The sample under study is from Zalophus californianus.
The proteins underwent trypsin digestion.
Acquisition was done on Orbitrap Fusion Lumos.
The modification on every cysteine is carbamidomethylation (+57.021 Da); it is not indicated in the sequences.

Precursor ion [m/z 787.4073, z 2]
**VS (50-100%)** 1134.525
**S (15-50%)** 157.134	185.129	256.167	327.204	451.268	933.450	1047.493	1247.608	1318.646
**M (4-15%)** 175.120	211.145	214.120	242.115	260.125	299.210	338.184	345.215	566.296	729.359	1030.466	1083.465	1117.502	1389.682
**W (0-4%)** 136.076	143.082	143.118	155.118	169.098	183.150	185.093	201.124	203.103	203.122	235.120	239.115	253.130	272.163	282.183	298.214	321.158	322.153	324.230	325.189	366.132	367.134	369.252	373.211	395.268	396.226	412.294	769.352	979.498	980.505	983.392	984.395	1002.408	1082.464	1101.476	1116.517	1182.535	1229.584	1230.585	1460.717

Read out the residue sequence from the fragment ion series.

The precursor is at m/z 787.4073, its charge is 2+, and its neutral mass is 1572.800 Da.

y series, C-terminal residue first, counted from water plus a proton (19.018):
y1 175.120: +156.102 = R
y2 338.184: +163.064 = Y
y3 451.268: +113.084 = L/I
y4 566.296: +115.028 = D
y5 729.359: +163.063 = Y
y7 933.450: +204.091 = possibly F + G (order not shown)
y8 1047.493: +114.043 = N
y9 1134.525: +87.032 = S
y10 1247.608: +113.083 = L/I
y11 1318.646: +71.038 = A
y12 1389.682: +71.036 = A
y13 1460.717: +71.035 = A
Gap between the last y ion and the whole peptide (MH+): 113.09 = L/I

The b series goes from the N-terminus, and its starting value is a proton (1.007):
b2 185.129: +184.122 = possibly A + L/I (order not shown)
b3 256.167: +71.038 = A
b4 327.204: +71.037 = A

Together the steps give LAAALSN{204.091}YDLYR, with each open stretch written as its mass. L = Leu or Ile.

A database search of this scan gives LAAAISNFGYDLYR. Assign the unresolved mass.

204.091: FG, 204.090 by calculation
Its calculated mass is 1572.794 Da, and the precursor gives 1572.800.

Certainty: 99%
Ions assigned: 136.076: imm Y | 143.082: int AA | 157.134: a2 | 175.120: y1 | 185.129: b2 | 201.124: int IS | 214.120: int AAA | 256.167: b3 | 272.163: int AIS | 299.210: a4 | 321.158: y2-NH3 | 327.204: b4 | 338.184: y2 | 451.268: y3 | 566.296: y4 | 729.359: y5 | 769.352: y6-NH3 | 933.450: y7 | 1030.466: y8-NH3 | 1047.493: y8 | 1116.517: y9-H2O | 1117.502: y9-NH3 | 1134.525: y9 | 1230.585: y10-NH3 | 1247.608: y10 | 1318.646: y11 | 1389.682: y12 | 1460.717: y13